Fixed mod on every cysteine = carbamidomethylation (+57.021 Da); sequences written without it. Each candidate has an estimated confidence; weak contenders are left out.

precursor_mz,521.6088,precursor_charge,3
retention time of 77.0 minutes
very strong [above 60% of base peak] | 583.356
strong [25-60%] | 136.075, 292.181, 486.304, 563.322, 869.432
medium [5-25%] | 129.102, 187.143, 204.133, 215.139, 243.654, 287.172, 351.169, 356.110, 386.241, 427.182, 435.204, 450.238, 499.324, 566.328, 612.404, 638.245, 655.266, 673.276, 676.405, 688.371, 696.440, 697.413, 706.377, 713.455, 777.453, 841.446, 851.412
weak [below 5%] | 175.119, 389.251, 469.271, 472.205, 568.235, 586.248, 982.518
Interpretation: QEDVNSLTILVM[Oxidation]GK (confidence 99%)
Monoisotopic mass: 1561.8022 Da
Precursor error: +1.5 ppm
Bonds covered: 9 of 13
From protein: Translocase of chloroplast 34 (TOC34, Q41009)
Residues: 34-47
Taxon: Pisum sativum
Order not shown by the fragments: Q1-V4, G13-K14
Peak identities: 129.102 [y(1)-H2O]; 204.133 [y(2)]; 287.172 [y(3)-CH4SO]; 351.169 [y(3)]; 356.110 [b(3)-NH3]; 386.241 [y(4)-CH4SO]; 450.238 [y(4)]; 472.205 [b(4)]; 499.324 [y(5)-CH4SO]; 563.322 [y(5)]; 568.235 [b(5)-H2O]; 586.248 [b(5)]; 612.404 [y(6)-CH4SO]; 655.266 [b(6)-H2O]; 673.276 [b(6)]; 676.405 [y(6)]; 713.455 [y(7)-CH4SO]; 777.453 [y(7)]
Apparently also in the isolation window: KFETLSYLPPLTR, 3+, precursor 522.30. Ions: 175.119 [y(1)]; 389.251 [y(3)]; 486.304 [y(4)]; 583.356 [y(5)]; 696.440 [y(6)]; 706.377 [b(6)]; 982.518 [b(8)]

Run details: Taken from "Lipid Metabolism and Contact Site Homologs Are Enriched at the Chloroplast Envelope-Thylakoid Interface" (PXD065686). Sample from Lathyrus oleraceus. Sample details: material: chloroplast membrane fraction; extract: sucrose gradient membrane fraction, in-gel tryptic digest. The enzyme used for digestion was trypsin. MS instrument: Orbitrap Eclipse.